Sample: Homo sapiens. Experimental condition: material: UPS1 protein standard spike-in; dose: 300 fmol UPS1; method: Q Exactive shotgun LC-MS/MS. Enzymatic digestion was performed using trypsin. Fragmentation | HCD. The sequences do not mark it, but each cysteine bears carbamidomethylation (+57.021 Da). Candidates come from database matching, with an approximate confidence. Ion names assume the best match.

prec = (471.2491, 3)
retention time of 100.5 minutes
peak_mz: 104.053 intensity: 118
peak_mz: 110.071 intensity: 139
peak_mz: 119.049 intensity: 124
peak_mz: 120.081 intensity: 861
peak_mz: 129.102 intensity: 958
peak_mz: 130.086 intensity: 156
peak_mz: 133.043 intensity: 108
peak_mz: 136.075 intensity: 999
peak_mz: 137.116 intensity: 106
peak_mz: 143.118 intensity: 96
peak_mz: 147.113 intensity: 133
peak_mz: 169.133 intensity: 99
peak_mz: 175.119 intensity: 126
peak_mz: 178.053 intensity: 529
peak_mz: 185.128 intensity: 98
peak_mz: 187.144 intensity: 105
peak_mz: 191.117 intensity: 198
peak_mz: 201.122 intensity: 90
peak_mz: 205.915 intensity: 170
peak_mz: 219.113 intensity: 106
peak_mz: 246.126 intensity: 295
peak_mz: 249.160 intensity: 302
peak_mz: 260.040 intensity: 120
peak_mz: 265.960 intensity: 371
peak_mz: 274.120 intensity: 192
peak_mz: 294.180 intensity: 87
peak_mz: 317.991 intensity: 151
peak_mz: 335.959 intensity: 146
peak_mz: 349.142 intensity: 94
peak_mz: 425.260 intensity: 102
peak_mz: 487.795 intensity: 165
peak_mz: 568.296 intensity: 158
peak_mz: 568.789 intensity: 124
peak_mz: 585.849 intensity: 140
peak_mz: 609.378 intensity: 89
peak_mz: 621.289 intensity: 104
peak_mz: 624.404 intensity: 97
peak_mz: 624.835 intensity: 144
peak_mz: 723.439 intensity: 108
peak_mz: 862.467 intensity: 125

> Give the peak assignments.
y1 147.113; y5 621.289; y7 862.467; y9++ 568.296; y10++ 624.835; b9++ 568.789; y1-H2O 129.102; y1-NH3 130.086; a2 249.160; immonium M 104.053; immonium C(cam) 133.043; immonium Y 136.075

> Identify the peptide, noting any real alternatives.
YLCILKDVMEK - 99%

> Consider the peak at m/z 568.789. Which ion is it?
m/z 568.789, ion b9++, the first 9 residues (YLCILKDVM), charge 2+.

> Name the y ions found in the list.
y1, y5, y7, y9 and y10.

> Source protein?
Quinone oxidoreductase-like protein 1 (CRYZL1, O95825), residues 300 to 310.

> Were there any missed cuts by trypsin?
1 missed, following K6.